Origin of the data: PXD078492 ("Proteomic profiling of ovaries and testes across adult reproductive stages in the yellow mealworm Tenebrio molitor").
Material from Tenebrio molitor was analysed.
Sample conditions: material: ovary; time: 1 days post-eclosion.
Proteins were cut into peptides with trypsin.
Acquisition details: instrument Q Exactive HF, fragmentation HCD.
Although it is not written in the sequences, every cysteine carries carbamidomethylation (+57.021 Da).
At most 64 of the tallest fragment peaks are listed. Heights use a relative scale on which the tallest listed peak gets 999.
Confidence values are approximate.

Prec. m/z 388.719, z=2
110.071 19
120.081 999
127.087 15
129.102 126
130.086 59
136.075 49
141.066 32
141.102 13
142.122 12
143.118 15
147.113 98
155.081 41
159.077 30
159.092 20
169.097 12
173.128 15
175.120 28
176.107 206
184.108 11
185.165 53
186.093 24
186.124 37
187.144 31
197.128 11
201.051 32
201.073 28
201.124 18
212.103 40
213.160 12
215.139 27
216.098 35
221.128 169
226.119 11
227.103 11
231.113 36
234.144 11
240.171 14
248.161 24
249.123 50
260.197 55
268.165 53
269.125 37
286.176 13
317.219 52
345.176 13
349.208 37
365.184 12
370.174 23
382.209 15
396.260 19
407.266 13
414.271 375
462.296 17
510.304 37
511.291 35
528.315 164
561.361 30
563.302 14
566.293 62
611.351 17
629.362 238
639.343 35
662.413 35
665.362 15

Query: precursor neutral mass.
Take the m/z, subtract 1.00728, multiply what remains by 2, and you get 775.423 Da.

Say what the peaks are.
m/z 120.081: imm(F)
m/z 127.087: int. PG-CO
m/z 129.102: y1-H2O
m/z 130.086: y1-NH3
m/z 147.113: y1
m/z 155.081: int. PG
m/z 184.108: int. NP-CO
m/z 212.103: int. NP
m/z 216.098: int. TN
m/z 221.128: a2
m/z 231.113: b2-H2O
m/z 249.123: b2
m/z 260.197: y2
m/z 268.165: int. PGL
m/z 269.125: int. NPG
m/z 317.219: y3
m/z 370.174: int. TNPG
m/z 382.209: int. NPGL
m/z 396.260: y4-H2O
m/z 414.271: y4
m/z 511.291: y5-NH3
m/z 528.315: y5
m/z 611.351: y6-H2O
m/z 629.362: y6

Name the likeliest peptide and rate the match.
FTNPGLK
ID confidence: 99%